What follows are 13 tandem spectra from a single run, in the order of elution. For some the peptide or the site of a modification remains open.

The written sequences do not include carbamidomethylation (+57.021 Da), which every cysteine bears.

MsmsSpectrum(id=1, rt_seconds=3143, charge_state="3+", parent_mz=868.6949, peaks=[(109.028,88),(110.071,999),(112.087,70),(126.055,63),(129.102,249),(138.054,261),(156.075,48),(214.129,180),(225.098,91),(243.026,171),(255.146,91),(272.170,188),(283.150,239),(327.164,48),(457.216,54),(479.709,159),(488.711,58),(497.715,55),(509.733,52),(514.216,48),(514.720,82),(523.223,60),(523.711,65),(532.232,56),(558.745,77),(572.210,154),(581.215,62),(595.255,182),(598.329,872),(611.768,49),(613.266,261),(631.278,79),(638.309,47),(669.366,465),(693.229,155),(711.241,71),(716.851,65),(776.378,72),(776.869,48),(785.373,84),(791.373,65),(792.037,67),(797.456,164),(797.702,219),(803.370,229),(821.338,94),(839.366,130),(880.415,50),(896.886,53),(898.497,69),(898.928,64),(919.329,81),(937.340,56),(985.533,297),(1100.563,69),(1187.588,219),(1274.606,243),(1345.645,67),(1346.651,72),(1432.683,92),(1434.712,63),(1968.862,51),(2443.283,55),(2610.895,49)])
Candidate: RGS(ph)SSSS(ph)PEHSASSDSTKAPQTPR
Posterior probability: 35%
Could also be: RGS(ph)SSS(ph)SPEHSASSDSTKAPQTPR (15%); RGSSS(ph)SS(ph)PEHSASSDSTKAPQTPR (10%); RGSSSS(ph)S(ph)PEHSASSDSTKAPQTPR (10%); something else (30%)
Same sequence; the site is what is uncertain.
Fragment matches, taking the likeliest candidate:
m/z 110.071: imm H
m/z 112.087: imm R-NH3
m/z 214.129: b2
m/z 225.098: int(HS)
m/z 255.146: y2-NH3
m/z 272.170: y2
m/z 283.150: b3-H3PO4
m/z 327.164: int(PQT)
m/z 457.216: b5-H3PO4
m/z 581.215: b11-H3PO4++
m/z 598.329: y5
m/z 669.366: y6
m/z 711.241: b7-H3PO4
m/z 716.851: y14++
m/z 776.378: y15-H2O++
m/z 776.869: y15-NH3++
m/z 785.373: y15++
m/z 797.456: y7
m/z 898.497: y8
m/z 937.340: b9-H3PO4
m/z 985.533: y9
m/z 1100.563: y10
m/z 1187.588: y11
m/z 1274.606: y12
m/z 1345.645: y13
m/z 1346.651: y13 iso1
m/z 1432.683: y14

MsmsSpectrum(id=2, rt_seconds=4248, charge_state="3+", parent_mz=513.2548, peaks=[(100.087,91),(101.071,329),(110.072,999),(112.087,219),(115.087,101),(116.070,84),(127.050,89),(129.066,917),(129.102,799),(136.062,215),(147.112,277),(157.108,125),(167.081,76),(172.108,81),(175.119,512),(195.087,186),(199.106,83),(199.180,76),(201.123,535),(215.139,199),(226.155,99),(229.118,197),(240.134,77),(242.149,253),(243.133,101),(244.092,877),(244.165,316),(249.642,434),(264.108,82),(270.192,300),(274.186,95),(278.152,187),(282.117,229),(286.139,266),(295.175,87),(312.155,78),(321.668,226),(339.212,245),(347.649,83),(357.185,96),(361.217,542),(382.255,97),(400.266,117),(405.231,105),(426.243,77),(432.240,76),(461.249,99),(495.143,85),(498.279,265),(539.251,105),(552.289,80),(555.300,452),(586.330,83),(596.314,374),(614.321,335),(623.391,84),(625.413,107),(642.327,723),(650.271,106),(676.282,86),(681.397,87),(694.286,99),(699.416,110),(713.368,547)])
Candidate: RLS(ph)STSLASGHSVR
Posterior probability: 45%
Could also be: RLSS(ph)TSLASGHSVR (25%); RLSST(ph)SLASGHSVR (15%); RLSSTS(ph)LASGHSVR (15%)
Same sequence; the site is what is uncertain.
Protein's organism: Homo sapiens
Fragment matches, taking the likeliest candidate:
m/z 110.072: imm H
m/z 112.087: imm R-NH3
m/z 157.108: y1-H2O
m/z 172.108: y3-H2O++
m/z 175.119: y1
m/z 195.087: int(GH)
m/z 201.123: int(SL)
m/z 249.642: y4++
m/z 264.108: int(SGH-H2O)
m/z 270.192: b2
m/z 274.186: y2
m/z 278.152: y5++
m/z 282.117: int(SGH)
m/z 321.668: y6++
m/z 339.212: b3-H3PO4
m/z 347.649: b6-H2O++
m/z 357.185: y7++
m/z 361.217: y3
m/z 426.243: b4-H3PO4
m/z 498.279: y4
m/z 555.300: y5
m/z 614.321: b6-H3PO4
m/z 642.327: y6
m/z 694.286: b6-H2O
m/z 713.368: y7

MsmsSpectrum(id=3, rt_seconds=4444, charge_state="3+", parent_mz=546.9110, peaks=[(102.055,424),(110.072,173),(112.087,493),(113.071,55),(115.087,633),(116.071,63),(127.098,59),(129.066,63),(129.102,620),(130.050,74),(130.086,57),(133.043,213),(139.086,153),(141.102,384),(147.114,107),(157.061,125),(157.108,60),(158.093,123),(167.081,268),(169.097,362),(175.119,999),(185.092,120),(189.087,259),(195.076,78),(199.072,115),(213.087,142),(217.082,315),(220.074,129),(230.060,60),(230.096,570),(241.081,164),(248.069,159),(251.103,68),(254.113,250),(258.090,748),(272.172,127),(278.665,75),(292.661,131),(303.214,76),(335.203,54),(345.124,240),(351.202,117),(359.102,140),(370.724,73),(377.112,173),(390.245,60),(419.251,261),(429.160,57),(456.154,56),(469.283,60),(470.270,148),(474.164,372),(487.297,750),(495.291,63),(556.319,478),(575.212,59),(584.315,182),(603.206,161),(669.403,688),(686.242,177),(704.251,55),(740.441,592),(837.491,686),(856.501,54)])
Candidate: PCSEETPAIS(ph)PSKR
Posterior probability: 99%
Molecular formula: C64H108N19O27PS; Monoisotopic mass: 1637.7120 Da; Protein's organism: Homo sapiens
Fragment matches:
m/z 102.055: imm E
m/z 112.087: imm R-NH3
m/z 133.043: imm C(cam)
m/z 141.102: int(PA-CO)
m/z 157.108: y1-H2O
m/z 158.093: y1-NH3
m/z 167.081: int(PS-H2O)
m/z 169.097: int(PA)
m/z 175.119: y1
m/z 185.092: int(PS)
m/z 189.087: int(SE-CO)
m/z 199.072: int(SE-H2O)
m/z 217.082: int(SE)
m/z 220.074: int(CS-CO)
m/z 230.060: int(CS-H2O)
m/z 230.096: a2
m/z 248.069: int(CS)
m/z 258.090: b2
m/z 278.665: y5-H3PO4++
m/z 303.214: y2
m/z 335.203: y6-H3PO4++
m/z 345.124: b3
m/z 359.102: int(CSE-H2O)
m/z 370.724: y7-H3PO4++
m/z 377.112: int(CSE)
m/z 390.245: y3
m/z 419.251: y8-H3PO4++
m/z 456.154: b4-H2O
m/z 469.283: y4-H2O
m/z 470.270: y4-NH3
m/z 474.164: b4
m/z 487.297: y4
m/z 556.319: y5-H3PO4
m/z 575.212: a5
m/z 603.206: b5
m/z 669.403: y6-H3PO4
m/z 686.242: b6-H2O
m/z 704.251: b6
m/z 740.441: y7-H3PO4
m/z 837.491: y8-H3PO4

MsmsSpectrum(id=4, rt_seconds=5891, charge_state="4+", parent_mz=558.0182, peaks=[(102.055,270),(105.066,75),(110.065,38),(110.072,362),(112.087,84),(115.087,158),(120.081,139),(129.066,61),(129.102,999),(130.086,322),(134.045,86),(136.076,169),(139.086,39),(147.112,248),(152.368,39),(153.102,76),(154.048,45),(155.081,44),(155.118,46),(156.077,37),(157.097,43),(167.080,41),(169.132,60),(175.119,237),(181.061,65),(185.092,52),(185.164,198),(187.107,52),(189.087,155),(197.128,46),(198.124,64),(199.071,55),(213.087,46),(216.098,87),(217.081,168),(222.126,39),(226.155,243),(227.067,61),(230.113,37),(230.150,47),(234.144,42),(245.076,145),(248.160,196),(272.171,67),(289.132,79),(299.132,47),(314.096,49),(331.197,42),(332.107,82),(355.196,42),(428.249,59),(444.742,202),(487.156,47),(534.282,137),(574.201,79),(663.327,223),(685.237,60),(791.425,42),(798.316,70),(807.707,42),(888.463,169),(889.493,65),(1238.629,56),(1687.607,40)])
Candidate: KCS(ph)TQLLVSEDPKEGGATTK
Posterior probability: 65%
Could also be: KCST(ph)QLLVSEDPKEGGATTK (25%)
Same sequence; the site is what is uncertain.
Protein's organism: Homo sapiens
Fragment matches, taking the likeliest candidate:
m/z 102.055: imm E
m/z 129.102: y1-H2O
m/z 130.086: y1-NH3
m/z 147.112: y1
m/z 230.113: int(GAT)
m/z 230.150: y2-H2O
m/z 248.160: y2
m/z 289.132: b2
m/z 314.096: int(SED-H2O)
m/z 331.197: y3-H2O
m/z 332.107: int(SED)
m/z 355.196: int(PKE)
m/z 444.742: y9++
m/z 534.282: y6
m/z 663.327: y7
m/z 685.237: b5
m/z 791.425: y8
m/z 798.316: b6
m/z 888.463: y9

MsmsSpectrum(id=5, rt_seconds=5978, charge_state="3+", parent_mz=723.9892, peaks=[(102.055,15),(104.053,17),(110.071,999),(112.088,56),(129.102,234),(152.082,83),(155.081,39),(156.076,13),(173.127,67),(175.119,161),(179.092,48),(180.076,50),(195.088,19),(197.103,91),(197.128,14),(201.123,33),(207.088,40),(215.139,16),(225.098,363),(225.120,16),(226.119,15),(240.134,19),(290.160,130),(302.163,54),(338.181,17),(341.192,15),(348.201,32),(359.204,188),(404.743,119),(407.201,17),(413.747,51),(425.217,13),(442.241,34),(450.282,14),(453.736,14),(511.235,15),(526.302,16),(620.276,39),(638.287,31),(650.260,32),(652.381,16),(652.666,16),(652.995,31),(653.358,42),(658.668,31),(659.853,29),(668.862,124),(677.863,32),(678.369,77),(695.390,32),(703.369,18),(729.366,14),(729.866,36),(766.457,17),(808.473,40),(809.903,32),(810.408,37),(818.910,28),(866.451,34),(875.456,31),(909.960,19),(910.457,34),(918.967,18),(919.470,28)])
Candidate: HSLSGSS(ph)PGMKDIPRT(ph)PSR
Posterior probability: 55%
Could also be: HSLSGS(ph)SPGMKDIPRT(ph)PSR (15%); HSLS(ph)GSSPGMKDIPRT(ph)PSR (10%); HSLSGSS(ph)PGMKDIPRTPS(ph)R (10%)
Same sequence; the site is what is uncertain.
Protein's organism: Homo sapiens
Fragment matches, taking the likeliest candidate:
m/z 104.053: imm M
m/z 110.071: imm H
m/z 112.088: imm R-NH3
m/z 155.081: int(PG)
m/z 173.127: int(SL-CO)
m/z 175.119: y1
m/z 197.103: a2
m/z 201.123: int(SL)
m/z 207.088: b2-H2O
m/z 225.098: b2
m/z 338.181: b3
m/z 341.192: y3-H2O
m/z 348.201: y6-H3PO4++
m/z 359.204: y3
m/z 404.743: y7-H3PO4++
m/z 407.201: b4-H2O
m/z 425.217: b4
m/z 442.241: y4-H3PO4
m/z 453.736: y7++
m/z 511.235: y8++
m/z 526.302: y9-H3PO4++
m/z 638.287: b7-H3PO4
m/z 668.862: y12-H3PO4++
m/z 695.390: y6-H3PO4
m/z 808.473: y7-H3PO4

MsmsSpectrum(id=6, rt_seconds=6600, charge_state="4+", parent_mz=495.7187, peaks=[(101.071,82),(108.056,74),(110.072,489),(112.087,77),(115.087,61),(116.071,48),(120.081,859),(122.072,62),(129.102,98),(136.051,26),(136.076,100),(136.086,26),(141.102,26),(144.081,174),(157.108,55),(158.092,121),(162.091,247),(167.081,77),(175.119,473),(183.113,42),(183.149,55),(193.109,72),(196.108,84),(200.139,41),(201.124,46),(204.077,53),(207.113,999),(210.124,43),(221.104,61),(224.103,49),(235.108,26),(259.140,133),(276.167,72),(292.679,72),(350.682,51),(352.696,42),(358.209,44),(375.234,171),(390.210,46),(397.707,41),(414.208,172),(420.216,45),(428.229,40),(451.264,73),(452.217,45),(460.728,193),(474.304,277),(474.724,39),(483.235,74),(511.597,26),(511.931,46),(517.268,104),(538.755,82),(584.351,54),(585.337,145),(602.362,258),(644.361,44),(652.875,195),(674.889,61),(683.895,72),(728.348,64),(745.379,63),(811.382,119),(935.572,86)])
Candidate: SFGS(ph)PNRAY(ph)THQVVTR
Posterior probability: 55%
Could also be: SFGS(ph)PNRAYT(ph)HQVVTR (25%); something else (20%)
Same sequence; the site is what is uncertain.
Protein's organism: Homo sapiens
Fragment matches, taking the likeliest candidate:
m/z 101.071: imm Q
m/z 110.072: imm H
m/z 112.087: imm R-NH3
m/z 120.081: imm F
m/z 136.076: imm Y
m/z 157.108: y1-H2O
m/z 158.092: y1-NH3
m/z 175.119: y1
m/z 183.113: int(VT-H2O)
m/z 201.124: int(VT)
m/z 207.113: a2
m/z 235.108: b2
m/z 259.140: y2-NH3
m/z 276.167: y2
m/z 292.679: y5-H2O++
m/z 358.209: y3-NH3
m/z 375.234: y3
m/z 474.304: y4
m/z 584.351: y5-H2O
m/z 585.337: y5-NH3
m/z 602.362: y5
m/z 728.348: b7-H3PO4

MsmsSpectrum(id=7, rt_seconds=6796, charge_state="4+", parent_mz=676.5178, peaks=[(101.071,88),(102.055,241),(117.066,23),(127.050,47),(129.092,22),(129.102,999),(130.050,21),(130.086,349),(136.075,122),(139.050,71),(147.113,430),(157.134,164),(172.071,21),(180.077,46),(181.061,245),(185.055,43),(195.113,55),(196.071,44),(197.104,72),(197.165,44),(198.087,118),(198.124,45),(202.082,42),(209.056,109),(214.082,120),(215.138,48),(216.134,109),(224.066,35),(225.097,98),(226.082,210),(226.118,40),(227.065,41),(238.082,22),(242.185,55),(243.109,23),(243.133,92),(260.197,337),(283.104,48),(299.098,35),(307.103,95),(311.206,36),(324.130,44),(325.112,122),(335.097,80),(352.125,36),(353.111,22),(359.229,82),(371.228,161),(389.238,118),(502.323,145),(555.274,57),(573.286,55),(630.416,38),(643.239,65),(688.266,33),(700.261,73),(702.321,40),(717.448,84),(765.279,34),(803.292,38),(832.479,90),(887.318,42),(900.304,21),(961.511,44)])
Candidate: QNGS(ph)NDSDRYS(ph)DNEEDSKIELK
Posterior probability: 25%
Could also be: QNGS(ph)NDS(ph)DRYSDNEEDSKIELK (20%); QNGSNDS(ph)DRYS(ph)DNEEDSKIELK (20%); QNGS(ph)NDSDRY(ph)SDNEEDSKIELK (10%); something else (25%)
Same sequence; the site is what is uncertain.
Fragment matches, taking the likeliest candidate:
m/z 101.071: a1
m/z 102.055: imm E
m/z 129.102: y1-H2O
m/z 130.086: y1-NH3
m/z 136.075: imm Y
m/z 147.113: y1
m/z 225.097: b2-H2O
m/z 226.082: b2-NH3
m/z 242.185: y2-H2O
m/z 243.109: b2
m/z 260.197: y2
m/z 283.104: b3-NH3
m/z 359.229: y6++
m/z 371.228: y3-H2O
m/z 389.238: y3
m/z 502.323: y4
m/z 630.416: y5
m/z 717.448: y6
m/z 832.479: y7
m/z 961.511: y8

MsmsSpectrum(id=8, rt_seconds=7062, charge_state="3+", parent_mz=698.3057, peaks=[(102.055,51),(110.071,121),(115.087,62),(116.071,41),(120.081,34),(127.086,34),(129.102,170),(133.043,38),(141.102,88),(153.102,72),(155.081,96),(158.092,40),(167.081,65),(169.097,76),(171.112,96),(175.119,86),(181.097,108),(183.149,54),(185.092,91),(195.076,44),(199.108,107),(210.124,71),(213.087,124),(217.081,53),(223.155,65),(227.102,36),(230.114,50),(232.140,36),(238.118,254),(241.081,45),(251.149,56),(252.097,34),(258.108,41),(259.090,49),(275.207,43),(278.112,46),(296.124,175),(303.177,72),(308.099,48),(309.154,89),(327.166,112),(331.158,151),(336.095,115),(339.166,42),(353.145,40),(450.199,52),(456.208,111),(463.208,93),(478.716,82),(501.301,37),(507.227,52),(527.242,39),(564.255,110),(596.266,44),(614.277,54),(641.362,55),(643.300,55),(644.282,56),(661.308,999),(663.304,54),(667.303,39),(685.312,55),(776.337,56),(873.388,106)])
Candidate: APTQESAVTPGT(ph)PDPTCAGR
Posterior probability: 85%
Could also be: APTQESAVT(ph)PGTPDPTCAGR (10%)
Same sequence; the site is what is uncertain.
Molecular formula: C82H134N25O35PS; Monoisotopic mass: 2091.8932 Da; Protein's organism: Homo sapiens
Fragment matches, taking the likeliest candidate:
m/z 102.055: imm E
m/z 127.086: int(PG-CO)
m/z 133.043: imm C(cam)
m/z 141.102: a2
m/z 155.081: int(PG)
m/z 158.092: y1-NH3
m/z 169.097: b2
m/z 171.112: int(AV)
m/z 175.119: y1
m/z 181.097: int(PT-H2O)
m/z 185.092: int(PD-CO)
m/z 199.108: int(PT)
m/z 213.087: int(PD)
m/z 217.081: int(ES)
m/z 230.114: int(TQ)
m/z 232.140: y2
m/z 258.108: int(QE)
m/z 303.177: y3
m/z 309.154: int(PTQ-H2O)
m/z 327.166: int(PTQ)
m/z 331.158: y6++
m/z 336.095: int(PGT(ph))
m/z 456.208: int(PTQE)
m/z 463.208: y4
m/z 478.716: y9-H3PO4++
m/z 507.227: y10-H3PO4++
m/z 527.242: b5
m/z 564.255: y5
m/z 596.266: b6-H2O
m/z 614.277: b6
m/z 643.300: y6-H2O
m/z 644.282: y6-NH3
m/z 661.308: y6
m/z 667.303: b7-H2O
m/z 685.312: b7
m/z 776.337: y7
m/z 873.388: y8

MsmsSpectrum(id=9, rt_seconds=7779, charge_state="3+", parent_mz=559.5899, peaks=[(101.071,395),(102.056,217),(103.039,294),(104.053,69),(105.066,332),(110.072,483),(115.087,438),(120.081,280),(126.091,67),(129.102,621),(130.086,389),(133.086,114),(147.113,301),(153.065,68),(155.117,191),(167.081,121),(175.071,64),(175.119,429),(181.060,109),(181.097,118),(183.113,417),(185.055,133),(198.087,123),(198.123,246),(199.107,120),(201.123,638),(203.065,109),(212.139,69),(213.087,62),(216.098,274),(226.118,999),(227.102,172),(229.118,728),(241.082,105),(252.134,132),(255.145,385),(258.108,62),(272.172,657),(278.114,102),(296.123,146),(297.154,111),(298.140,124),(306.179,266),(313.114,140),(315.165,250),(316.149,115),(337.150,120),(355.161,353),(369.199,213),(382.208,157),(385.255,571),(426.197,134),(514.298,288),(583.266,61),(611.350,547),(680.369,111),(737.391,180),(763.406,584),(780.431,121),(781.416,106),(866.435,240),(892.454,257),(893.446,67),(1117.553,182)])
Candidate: LDSQPQETS(ph)PELPR
Posterior probability: 85%
Could also be: LDSQPQET(ph)SPELPR (10%)
Same sequence; the site is what is uncertain.
Molecular formula: C67H110N19O29P; Monoisotopic mass: 1675.7454 Da; Protein's organism: Homo sapiens
Fragment matches, taking the likeliest candidate:
m/z 101.071: imm Q
m/z 102.056: imm E
m/z 175.119: y1
m/z 201.123: a2
m/z 229.118: b2
m/z 255.145: y2-NH3
m/z 272.172: y2
m/z 298.140: b3-H2O
m/z 306.179: y5++
m/z 316.149: b3
m/z 337.150: int(PQE-H2O)
m/z 355.161: int(PQE)
m/z 385.255: y3
m/z 426.197: b4-H2O
m/z 514.298: y4
m/z 611.350: y5
m/z 680.369: y6-H3PO4
m/z 781.416: y7-H3PO4

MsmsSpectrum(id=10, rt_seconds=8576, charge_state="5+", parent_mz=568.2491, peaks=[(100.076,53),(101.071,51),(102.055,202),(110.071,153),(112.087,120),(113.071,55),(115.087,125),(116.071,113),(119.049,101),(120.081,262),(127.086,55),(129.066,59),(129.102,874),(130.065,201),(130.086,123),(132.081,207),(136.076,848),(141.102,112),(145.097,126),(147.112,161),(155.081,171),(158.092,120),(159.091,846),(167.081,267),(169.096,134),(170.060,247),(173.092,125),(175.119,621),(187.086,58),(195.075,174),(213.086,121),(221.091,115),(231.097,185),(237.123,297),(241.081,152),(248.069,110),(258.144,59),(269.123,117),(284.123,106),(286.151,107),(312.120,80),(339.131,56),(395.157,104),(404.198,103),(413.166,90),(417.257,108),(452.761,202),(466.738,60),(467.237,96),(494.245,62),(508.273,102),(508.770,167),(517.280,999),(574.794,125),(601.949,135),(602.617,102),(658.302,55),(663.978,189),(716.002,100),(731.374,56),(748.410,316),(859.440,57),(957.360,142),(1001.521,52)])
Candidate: EEATY(ph)GVWAERDSDDERPSFGGKR
Posterior probability: 40%
Could also be: EEAT(ph)YGVWAERDSDDERPSFGGKR (35%); EEATYGVWAERDS(ph)DDERPSFGGKR (10%)
Same sequence; the site is what is uncertain.
Protein's organism: Homo sapiens
Fragment matches, taking the likeliest candidate:
m/z 102.055: a1
m/z 112.087: imm R-NH3
m/z 120.081: imm F
m/z 136.076: imm Y
m/z 145.097: int(AT-CO)
m/z 155.081: int(AT-H2O)
m/z 158.092: y1-NH3
m/z 159.091: imm W
m/z 173.092: int(AT)
m/z 175.119: y1
m/z 231.097: a2
m/z 241.081: b2-H2O
m/z 286.151: int(ER)
m/z 312.120: b3-H2O
m/z 413.166: b4-H2O
m/z 417.257: y4
m/z 452.761: y8++
m/z 508.273: y9-H2O++
m/z 508.770: y9-NH3++
m/z 517.280: y9++
m/z 574.794: y10++
m/z 748.410: y7

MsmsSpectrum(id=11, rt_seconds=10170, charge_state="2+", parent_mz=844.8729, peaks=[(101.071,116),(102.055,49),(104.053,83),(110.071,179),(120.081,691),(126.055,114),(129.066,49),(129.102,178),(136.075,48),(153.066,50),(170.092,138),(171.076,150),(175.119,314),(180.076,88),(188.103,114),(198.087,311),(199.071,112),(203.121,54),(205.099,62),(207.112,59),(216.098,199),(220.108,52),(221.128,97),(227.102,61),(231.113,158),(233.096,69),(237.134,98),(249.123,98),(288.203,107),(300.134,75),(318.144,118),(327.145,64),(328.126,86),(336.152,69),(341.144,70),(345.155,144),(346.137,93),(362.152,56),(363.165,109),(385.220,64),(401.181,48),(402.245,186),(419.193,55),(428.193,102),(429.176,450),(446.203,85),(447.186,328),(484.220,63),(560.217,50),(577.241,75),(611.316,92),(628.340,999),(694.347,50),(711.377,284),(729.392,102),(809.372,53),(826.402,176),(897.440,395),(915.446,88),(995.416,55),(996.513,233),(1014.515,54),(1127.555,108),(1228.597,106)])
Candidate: QSFTMVADT(ph)PENLR
Posterior probability: 99%
Molecular formula: C68H110N19O27PS; Monoisotopic mass: 1687.7277 Da; Protein's organism: Homo sapiens
Fragment matches:
m/z 101.071: a1
m/z 102.055: imm E
m/z 104.053: imm M
m/z 120.081: imm F
m/z 175.119: y1
m/z 188.103: a2
m/z 198.087: b2-H2O
m/z 199.071: b2-NH3
m/z 205.099: int(TM-CO)
m/z 216.098: b2
m/z 221.128: int(FT-CO)
m/z 227.102: int(PE)
m/z 231.113: int(FT-H2O)
m/z 233.096: int(TM)
m/z 249.123: int(FT)
m/z 288.203: y2
m/z 341.144: int(PEN)
m/z 345.155: b3-H2O
m/z 346.137: b3-NH3
m/z 363.165: b3
m/z 385.220: y3-NH3
m/z 402.245: y3
m/z 446.203: b4-H2O
m/z 447.186: b4-NH3
m/z 577.241: b5-H2O
m/z 611.316: y5-NH3
m/z 628.340: y5
m/z 711.377: y6-H3PO4
m/z 826.402: y7-H3PO4
m/z 897.440: y8-H3PO4
m/z 995.416: y8
m/z 996.513: y9-H3PO4
m/z 1127.555: y10-H3PO4
m/z 1228.597: y11-H3PO4

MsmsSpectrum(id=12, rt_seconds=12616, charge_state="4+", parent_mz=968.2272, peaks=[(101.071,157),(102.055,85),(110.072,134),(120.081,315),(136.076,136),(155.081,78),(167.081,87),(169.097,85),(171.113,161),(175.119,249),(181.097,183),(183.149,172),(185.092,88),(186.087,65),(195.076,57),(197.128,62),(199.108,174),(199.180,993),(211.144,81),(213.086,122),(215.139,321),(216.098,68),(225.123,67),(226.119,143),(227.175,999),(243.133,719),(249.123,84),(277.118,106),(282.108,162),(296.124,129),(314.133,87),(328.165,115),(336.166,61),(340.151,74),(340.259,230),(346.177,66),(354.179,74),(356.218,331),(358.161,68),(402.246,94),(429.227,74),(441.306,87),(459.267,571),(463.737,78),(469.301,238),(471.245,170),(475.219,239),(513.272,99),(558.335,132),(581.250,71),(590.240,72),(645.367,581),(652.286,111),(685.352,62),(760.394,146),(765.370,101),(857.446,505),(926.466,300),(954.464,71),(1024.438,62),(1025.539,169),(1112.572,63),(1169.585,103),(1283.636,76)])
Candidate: LILELDPTFEPIPTHMNALGSQANGSVS(ph)PDSVGGGLR
Posterior probability: 90%
Molecular formula: C165H266N45O58PS; Monoisotopic mass: 3868.8707 Da; Protein's organism: Homo sapiens
Fragment matches:
m/z 101.071: imm Q
m/z 102.055: imm E
m/z 110.072: imm H
m/z 120.081: imm F
m/z 171.113: int(LG)
m/z 175.119: y1
m/z 181.097: int(PT-H2O)
m/z 183.149: int(PI-CO)
m/z 185.092: int(DP-CO)
m/z 186.087: int(NA)
m/z 199.108: int(PT)
m/z 199.180: a2
m/z 211.144: int(PI)
m/z 213.086: int(DP)
m/z 215.139: int(LE-CO)
m/z 216.098: int(SQ)
m/z 225.123: int(LE-H2O)
m/z 227.175: b2
m/z 243.133: int(LE)
m/z 249.123: int(TF)
m/z 277.118: int(FE)
m/z 296.124: int(DPT-H2O)
m/z 314.133: int(DPT)
m/z 328.165: int(PTF-H2O)
m/z 336.166: int(PTH)
m/z 340.151: int(ELD-H2O)
m/z 340.259: b3
m/z 346.177: int(PTF)
m/z 356.218: int(ILE)
m/z 358.161: int(ELD)
m/z 402.246: y4
m/z 429.227: y9++
m/z 441.306: a4
m/z 459.267: y5
m/z 463.737: y10-H3PO4++
m/z 469.301: b4
m/z 471.245: int(LELD)
m/z 475.219: int(PTFE)
m/z 513.272: y11-H3PO4++
m/z 558.335: y6
m/z 581.250: int(PTHMN)
m/z 645.367: y7
m/z 652.286: int(PTHMNA)
m/z 685.352: int(PTFEPI)
m/z 760.394: y8
m/z 857.446: y9
m/z 926.466: y10-H3PO4
m/z 1024.438: y10
m/z 1025.539: y11-H3PO4
m/z 1112.572: y12-H3PO4
m/z 1169.585: y13-H3PO4
m/z 1283.636: y14-H3PO4

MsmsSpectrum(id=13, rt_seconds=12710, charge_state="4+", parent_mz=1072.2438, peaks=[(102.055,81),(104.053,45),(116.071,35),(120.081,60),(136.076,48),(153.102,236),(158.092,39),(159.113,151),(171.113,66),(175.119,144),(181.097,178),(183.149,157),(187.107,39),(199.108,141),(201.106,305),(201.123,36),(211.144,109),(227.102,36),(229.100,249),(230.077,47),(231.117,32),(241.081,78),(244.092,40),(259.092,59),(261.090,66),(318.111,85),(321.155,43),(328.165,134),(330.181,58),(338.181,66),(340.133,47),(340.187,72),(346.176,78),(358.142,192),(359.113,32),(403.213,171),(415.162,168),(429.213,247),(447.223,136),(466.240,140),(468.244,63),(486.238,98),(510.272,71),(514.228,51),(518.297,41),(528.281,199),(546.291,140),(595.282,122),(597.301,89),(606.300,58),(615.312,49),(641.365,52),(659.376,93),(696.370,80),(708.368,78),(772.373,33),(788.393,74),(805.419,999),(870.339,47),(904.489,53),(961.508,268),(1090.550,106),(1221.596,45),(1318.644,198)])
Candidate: SVPTFTVIPEGPRS(ph)PS(ph)PLMVVDNEEEPMEGVPLEQYR
Posterior probability: 25%
Could also be: SVPT(ph)FTVIPEGPRSPS(ph)PLMVVDNEEEPMEGVPLEQYR (15%); SVPT(ph)FTVIPEGPRS(ph)PSPLMVVDNEEEPMEGVPLEQYR (15%); SVPTFT(ph)VIPEGPRSPS(ph)PLMVVDNEEEPMEGVPLEQYR (15%); something else (30%)
Same sequence; the site is what is uncertain.
Fragment matches, taking the likeliest candidate:
m/z 102.055: imm E
m/z 104.053: imm M
m/z 120.081: imm F
m/z 136.076: imm Y
m/z 158.092: y1-NH3
m/z 159.113: a2
m/z 171.113: int(PT-CO)
m/z 175.119: y1
m/z 181.097: int(PT-H2O)
m/z 183.149: int(IP-CO)
m/z 187.107: b2
m/z 199.108: int(PT)
m/z 201.106: int(PM-CO)
m/z 201.123: int(TV)
m/z 211.144: int(IP)
m/z 227.102: int(PE)
m/z 229.100: int(PM)
m/z 230.077: int(DN)
m/z 231.117: int(MV)
m/z 241.081: int(EE-H2O)
m/z 244.092: int(NE)
m/z 259.092: int(EE)
m/z 261.090: int(ME)
m/z 318.111: int(MEG)
m/z 321.155: y2-NH3
m/z 330.181: int(MVV)
m/z 338.181: y2
m/z 340.133: int(EPM-H2O)
m/z 340.187: int(IPE)
m/z 346.176: y5-NH3++
m/z 358.142: int(EPM)
m/z 403.213: y6++
m/z 415.162: int(PMEG)
m/z 447.223: int(PTFT)
m/z 466.240: y3
m/z 468.244: int(PLEQ)
m/z 514.228: int(PMEGV)
m/z 546.291: int(PTFTV)
m/z 595.282: y4
m/z 615.312: b6-H2O
m/z 659.376: int(PTFTVI)
m/z 708.368: y5
m/z 788.393: y6-NH3
m/z 805.419: y6
m/z 904.489: y7
m/z 961.508: y8
m/z 1090.550: y9
m/z 1221.596: y10
m/z 1318.644: y11

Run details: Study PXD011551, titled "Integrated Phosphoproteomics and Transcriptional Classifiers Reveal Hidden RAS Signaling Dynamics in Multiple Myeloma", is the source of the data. The biological source of the sample is Homo sapiens. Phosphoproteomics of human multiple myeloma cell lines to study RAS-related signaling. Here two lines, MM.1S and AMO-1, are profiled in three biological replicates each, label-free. Enzyme: trypsin. The spectra come from Q Exactive Plus, and fragmentation was by HCD.